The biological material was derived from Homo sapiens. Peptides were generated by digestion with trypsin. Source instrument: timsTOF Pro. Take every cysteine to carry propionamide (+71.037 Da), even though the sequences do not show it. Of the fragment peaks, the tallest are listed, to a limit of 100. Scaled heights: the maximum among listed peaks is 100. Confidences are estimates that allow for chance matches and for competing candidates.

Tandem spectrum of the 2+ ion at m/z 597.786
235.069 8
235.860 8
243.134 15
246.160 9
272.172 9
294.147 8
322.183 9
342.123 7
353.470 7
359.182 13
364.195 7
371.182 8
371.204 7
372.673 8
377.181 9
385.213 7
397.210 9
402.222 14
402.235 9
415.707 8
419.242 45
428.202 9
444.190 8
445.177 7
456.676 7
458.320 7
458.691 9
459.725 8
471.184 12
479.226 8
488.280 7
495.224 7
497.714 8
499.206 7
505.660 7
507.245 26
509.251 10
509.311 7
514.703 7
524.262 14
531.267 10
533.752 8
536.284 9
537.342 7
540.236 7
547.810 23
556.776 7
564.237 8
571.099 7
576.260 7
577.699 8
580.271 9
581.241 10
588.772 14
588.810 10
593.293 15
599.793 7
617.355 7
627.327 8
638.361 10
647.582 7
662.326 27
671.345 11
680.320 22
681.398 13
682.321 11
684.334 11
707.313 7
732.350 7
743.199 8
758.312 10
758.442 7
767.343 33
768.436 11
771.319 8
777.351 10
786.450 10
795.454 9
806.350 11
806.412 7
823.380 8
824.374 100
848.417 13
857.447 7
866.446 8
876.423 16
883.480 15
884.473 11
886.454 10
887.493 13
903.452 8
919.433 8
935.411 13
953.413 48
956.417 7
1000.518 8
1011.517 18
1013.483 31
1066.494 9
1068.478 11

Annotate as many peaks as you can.
mz,ion
322.183,y2
419.242,y3
533.752,y9^2
576.260,y4-NH3
588.772,parent-H2O^2
593.293,y4
680.320,y5
758.312,b8-H2O
767.343,y6
806.350,y7-H2O
824.374,y7
935.411,y8-H2O
953.413,y8
1066.494,y9

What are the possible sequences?
GALEGSSCPFR
Chance of being right: 0.99